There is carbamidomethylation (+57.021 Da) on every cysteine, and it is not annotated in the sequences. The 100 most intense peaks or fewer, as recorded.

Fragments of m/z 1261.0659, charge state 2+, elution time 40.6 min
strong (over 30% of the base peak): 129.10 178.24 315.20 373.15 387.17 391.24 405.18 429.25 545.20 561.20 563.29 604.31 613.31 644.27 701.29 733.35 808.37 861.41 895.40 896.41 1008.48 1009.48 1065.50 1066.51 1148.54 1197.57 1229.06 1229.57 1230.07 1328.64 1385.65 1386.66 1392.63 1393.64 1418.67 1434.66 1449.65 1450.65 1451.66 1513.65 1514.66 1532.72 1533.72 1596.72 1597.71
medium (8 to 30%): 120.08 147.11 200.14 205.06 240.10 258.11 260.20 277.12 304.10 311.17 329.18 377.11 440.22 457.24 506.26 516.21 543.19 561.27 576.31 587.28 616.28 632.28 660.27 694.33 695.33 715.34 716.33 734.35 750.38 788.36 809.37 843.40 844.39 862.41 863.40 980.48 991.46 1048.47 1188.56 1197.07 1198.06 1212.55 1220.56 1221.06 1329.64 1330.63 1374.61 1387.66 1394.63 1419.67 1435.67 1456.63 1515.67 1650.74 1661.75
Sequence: AKEQFEQFGPM(ox)M(ox)GLSNMGDMIK (likely); or AKEQFEQFGPM(ox)MGLSNM(ox)GDMIK (long shot)
Positional isomers that this scan does not fully resolve.
Measured neutral mass: 2520.117 Da
Labelled peaks (best match): F immonium at 120.08, y1-H2O at 129.10, y1 at 147.11, b2 at 200.14, y2 at 260.20, int MGD at 304.10, b3-H2O at 311.17, b3 at 329.18, int EQF-H2O at 387.17, y3 at 391.24, int EQF at 405.18, a4 at 429.25, b4-NH3 at 440.22, b4 at 457.24, y4 at 506.26, y5 at 563.29, a5 at 576.31, b5-NH3 at 587.28, b5 at 604.31, y6 at 694.33, y6 iso1 at 695.33, b6-H2O at 715.34, b6-NH3 at 716.33, b6 at 733.35, b6 iso1 at 734.35, y7 at 808.37, b7-H2O at 843.40, b7-NH3 at 844.39, b7 at 861.41, b7 iso1 at 862.41, y8 at 895.40, y8 iso1 at 896.41, a8 at 980.48, b8-NH3 at 991.46, b8 at 1008.48, b8 iso1 at 1009.48, b9-NH3 at 1048.47, b9 at 1065.50, b9 iso1 at 1066.51, y11-CH4SO at 1148.54, y11 at 1212.55, prec-CH4SO++ at 1229.06, prec-CH4SO++ iso1 at 1229.57, prec-CH4SO++ iso2 at 1230.07, y13-CH4SO at 1392.63, y13-CH4SO iso1 at 1393.64, y14-CH4SO at 1449.65, y14-CH4SO iso1 at 1450.65, y14-CH4SO iso2 at 1451.66, b12 at 1456.63, b13 at 1513.65, b13 iso1 at 1514.66, b13 iso2 at 1515.67, y15-CH4SO at 1596.72, y15-CH4SO iso1 at 1597.71

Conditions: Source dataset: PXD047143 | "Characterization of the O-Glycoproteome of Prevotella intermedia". The biological material was derived from Prevotella intermedia ATCC 25611 = DSM 20706. Conditions of this sample: strain: ATCC 25611. Protease used: trypsin. MS used: Orbitrap Fusion Lumos.